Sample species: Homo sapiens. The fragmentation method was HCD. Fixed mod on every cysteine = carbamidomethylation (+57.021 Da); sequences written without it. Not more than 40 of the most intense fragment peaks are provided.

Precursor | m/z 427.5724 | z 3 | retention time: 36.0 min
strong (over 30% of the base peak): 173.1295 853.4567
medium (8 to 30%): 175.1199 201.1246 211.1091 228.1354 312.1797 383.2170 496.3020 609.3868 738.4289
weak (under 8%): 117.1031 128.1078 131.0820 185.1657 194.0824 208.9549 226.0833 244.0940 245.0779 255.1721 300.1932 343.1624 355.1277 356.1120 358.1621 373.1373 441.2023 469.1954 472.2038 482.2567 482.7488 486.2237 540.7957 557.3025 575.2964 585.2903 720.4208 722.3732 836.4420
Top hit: SIVQDEILAHR (prob. 0.99)
Modified residues: none
Monoisotopic mass: 1279.6884 Da
Mass error: +5.4 ppm
Cleavages seen: 9 of 10
Taxon: Homo sapiens
Order not shown by the fragments: S1-I2
Interpreted peaks:
173.1295,a2
175.1199,y1
201.1246,b2
228.1354,int(VQ)
244.0940,int(QD)
245.0779,int(DE)
300.1932,b3
312.1797,y2
343.1624,int(VQD)
355.1277,int(QDE-H2O)
358.1621,int(DEI)
373.1373,int(QDE)
383.2170,y3
472.2038,int(VQDE)
482.2567,y8-H2O 2+
482.7488,y8-NH3 2+
486.2237,int(QDEI)
496.3020,y4
540.7957,y9 2+
609.3868,y5
720.4208,y6-H2O
738.4289,y6
853.4567,y7